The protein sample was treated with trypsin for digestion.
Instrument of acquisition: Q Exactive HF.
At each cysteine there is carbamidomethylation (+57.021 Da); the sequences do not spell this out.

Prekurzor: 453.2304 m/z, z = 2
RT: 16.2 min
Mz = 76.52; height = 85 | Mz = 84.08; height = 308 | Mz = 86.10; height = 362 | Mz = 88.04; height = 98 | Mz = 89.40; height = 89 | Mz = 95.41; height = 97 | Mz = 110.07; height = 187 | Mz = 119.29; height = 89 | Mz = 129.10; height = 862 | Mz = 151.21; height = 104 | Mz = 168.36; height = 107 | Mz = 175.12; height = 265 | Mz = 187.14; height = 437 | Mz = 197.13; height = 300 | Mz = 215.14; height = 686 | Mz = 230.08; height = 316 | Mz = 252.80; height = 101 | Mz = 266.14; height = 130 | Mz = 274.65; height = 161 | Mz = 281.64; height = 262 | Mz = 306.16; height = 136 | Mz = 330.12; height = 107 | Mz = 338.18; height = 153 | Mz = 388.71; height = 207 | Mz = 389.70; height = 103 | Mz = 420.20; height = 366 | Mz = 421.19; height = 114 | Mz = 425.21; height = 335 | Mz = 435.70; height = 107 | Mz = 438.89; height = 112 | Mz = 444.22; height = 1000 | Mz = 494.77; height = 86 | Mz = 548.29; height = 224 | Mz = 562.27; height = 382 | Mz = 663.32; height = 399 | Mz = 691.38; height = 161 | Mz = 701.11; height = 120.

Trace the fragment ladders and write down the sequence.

Precursor (2+) at m/z 453.2304: neutral mass 904.446 Da.

y series | from C-terminus | start H2O + H+ (19.018):
y1 175.12: +156.10 = R
y2 306.16: +131.04 = M
y3 420.20: +114.04 = N
y4 548.29: +128.09 = K
y5 663.32: +115.03 = D
The last y ion falls 242.13 short of MH+, which corresponds to a gap that fits E + L/I, or K + N (order open)

So far the sequence reads <gap 242.13>DKNMR, with masses in place of the unread parts.

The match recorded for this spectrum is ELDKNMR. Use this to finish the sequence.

- EL: calculated 242.127, observed 242.13
The peptide's calculated mass is 904.444 Da.

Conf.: 0.99
Fragment assignments: 444.22 (p-H2O^2), 215.14 (a2), 663.32 (y5), 420.20 (y3), 86.10 (imm L/I), 84.08 (imm K-NH3), 175.12 (y1), 548.29 (y4), 388.71 (y6^2), 274.65 (y4^2), 306.16 (y2), 266.14 (y4-NH3^2), 88.04 (imm D)